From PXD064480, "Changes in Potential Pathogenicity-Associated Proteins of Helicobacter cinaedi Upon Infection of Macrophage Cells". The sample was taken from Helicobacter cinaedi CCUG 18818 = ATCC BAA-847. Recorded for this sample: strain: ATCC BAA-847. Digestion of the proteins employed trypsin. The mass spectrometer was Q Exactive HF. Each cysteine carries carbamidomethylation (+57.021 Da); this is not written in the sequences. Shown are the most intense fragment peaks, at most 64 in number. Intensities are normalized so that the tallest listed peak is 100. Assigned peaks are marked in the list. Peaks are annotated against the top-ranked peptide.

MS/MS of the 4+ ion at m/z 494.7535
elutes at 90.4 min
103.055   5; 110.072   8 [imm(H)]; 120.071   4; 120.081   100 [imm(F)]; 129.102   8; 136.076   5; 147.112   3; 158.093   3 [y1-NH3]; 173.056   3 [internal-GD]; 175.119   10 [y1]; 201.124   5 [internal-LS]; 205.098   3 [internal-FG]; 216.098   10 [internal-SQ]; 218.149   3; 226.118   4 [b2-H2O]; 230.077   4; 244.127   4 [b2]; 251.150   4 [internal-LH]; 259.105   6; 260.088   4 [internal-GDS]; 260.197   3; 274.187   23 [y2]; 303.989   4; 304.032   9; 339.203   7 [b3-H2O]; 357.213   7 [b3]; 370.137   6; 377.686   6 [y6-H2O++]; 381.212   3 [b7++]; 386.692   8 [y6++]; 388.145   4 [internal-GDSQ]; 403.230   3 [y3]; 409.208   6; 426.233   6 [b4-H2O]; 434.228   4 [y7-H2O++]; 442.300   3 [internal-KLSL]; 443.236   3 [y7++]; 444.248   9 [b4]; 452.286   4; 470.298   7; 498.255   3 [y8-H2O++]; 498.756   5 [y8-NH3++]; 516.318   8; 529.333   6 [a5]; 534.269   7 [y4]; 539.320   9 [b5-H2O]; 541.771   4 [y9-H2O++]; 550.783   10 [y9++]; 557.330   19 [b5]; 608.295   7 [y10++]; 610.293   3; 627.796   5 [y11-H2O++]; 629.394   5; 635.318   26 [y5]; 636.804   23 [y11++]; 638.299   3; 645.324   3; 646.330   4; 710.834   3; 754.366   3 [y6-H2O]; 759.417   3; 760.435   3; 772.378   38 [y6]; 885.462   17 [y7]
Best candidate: DKLSLFGDSQLHTMEVR (99%)
Chemical formula: C85H138N24O28S | Backbone bonds with an ion: 14 of 16 | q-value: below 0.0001 | Organism: Helicobacter cinaedi | Neutral mass: 1974.985 Da